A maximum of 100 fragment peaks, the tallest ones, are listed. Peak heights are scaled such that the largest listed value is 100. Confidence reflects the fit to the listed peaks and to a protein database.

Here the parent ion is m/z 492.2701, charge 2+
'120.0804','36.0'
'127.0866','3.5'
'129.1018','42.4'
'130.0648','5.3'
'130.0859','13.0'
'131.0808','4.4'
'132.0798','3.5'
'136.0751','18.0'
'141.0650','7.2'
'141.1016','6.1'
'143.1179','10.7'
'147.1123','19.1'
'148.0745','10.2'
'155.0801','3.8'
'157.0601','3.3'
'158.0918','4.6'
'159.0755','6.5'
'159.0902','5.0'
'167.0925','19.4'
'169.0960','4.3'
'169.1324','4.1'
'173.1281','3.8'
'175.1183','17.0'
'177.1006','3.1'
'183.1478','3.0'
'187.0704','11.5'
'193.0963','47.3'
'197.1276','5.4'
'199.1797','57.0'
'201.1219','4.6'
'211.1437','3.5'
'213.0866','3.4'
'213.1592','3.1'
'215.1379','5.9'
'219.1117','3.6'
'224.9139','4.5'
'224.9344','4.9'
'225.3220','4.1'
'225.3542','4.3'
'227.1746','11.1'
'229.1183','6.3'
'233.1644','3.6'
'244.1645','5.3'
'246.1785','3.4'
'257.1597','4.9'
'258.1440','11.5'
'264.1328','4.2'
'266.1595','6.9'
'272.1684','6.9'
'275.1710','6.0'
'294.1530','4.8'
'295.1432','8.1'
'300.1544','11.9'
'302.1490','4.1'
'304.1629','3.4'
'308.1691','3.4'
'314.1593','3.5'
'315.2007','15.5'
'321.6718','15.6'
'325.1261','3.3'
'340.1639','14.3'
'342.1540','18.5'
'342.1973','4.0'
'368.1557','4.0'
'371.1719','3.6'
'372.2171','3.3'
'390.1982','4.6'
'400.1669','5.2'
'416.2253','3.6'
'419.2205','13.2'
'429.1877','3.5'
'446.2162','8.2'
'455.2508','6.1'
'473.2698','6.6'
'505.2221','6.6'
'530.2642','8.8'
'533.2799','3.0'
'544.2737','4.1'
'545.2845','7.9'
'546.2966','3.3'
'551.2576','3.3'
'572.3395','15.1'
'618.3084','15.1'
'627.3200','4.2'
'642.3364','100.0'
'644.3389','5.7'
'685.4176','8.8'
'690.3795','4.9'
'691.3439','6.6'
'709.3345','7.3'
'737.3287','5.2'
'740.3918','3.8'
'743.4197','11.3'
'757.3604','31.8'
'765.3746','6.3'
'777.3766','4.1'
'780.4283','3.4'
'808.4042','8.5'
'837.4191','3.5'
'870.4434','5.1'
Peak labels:
y5	642.3364
a2	199.1797
y6	757.3604
y1	175.1183
y5++	321.6718
b2	227.1746
y3	446.2162
y4	545.2845
y2	272.1684
y7	870.4434
y1-NH3	158.0918
b3	342.1973
int. PVC[+71.0371]	371.1719
y3-NH3	429.1877
Leading candidate: IIDPVC[+71.0371]PR, 90%
Modifications: propionamide on C6 | Molecular formula: C43H74N12O12S | Mass error: -1.4 ppm | Intensity explained: 29% | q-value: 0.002 | Observed mass: 982.526 Da | Order not shown by the fragments: none

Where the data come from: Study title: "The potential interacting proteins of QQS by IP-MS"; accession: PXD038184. Species: Arabidopsis thaliana. Experimental condition: material: anthers; time: flower stage 12-15; extract: immunoprecipitate. Proteins were subjected to digestion with trypsin. Data were collected with HCD fragmentation on LTQ.